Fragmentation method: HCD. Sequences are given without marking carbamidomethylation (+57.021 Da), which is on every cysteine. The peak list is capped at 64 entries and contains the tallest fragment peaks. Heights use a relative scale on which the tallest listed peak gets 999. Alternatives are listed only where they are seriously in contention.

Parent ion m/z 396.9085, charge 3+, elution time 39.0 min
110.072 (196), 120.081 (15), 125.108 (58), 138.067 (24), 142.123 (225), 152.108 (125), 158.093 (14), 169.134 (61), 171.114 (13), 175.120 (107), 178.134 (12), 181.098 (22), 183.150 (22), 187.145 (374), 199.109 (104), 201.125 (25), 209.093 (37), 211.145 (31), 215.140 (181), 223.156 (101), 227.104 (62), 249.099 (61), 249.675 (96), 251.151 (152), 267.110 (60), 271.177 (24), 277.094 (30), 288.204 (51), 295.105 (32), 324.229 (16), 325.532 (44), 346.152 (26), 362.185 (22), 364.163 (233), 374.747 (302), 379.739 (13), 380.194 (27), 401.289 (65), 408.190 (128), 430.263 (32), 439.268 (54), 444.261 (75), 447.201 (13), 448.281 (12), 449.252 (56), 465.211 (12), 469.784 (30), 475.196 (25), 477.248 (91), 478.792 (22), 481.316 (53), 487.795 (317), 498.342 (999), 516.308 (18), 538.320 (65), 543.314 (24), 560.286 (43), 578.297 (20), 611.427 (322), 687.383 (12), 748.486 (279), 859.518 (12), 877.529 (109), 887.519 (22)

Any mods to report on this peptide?
No modification to report.

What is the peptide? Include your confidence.
LTPEHLPLLR
Probability correct: 0.99

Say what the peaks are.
{"110.072": "imm(H)", "158.093": "y1-NH3+", "171.114": "int TP-CO", "175.120": "y1+", "181.098": "int TP-H2O", "183.150": "int LP-CO", "187.145": "a2+", "199.109": "int TP", "209.093": "int PE-H2O", "211.145": "int LP", "215.140": "b2+", "223.156": "int HL-CO", "227.104": "int PE", "249.099": "int EH-H2O", "249.675": "y4++", "251.151": "int HL", "267.110": "int EH", "271.177": "y2-NH3+", "288.204": "y2+", "324.229": "int LPL", "325.532": "y8+++", "346.152": "int PEH-H2O", "362.185": "int EHL-H2O", "364.163": "int PEH", "374.747": "y6++", "380.194": "int EHL", "401.289": "y3+", "430.263": "y7-H2O++", "439.268": "y7++", "465.211": "int TPEH", "477.248": "int PEHL", "478.792": "y8-H2O++", "481.316": "y4-NH3+", "487.795": "y8++", "498.342": "y4+", "538.320": "y9++", "560.286": "b5-H2O+", "578.297": "b5+", "611.427": "y5+", "687.383": "int PEHLPL", "748.486": "y6+", "859.518": "y7-H2O+", "877.529": "y7+"}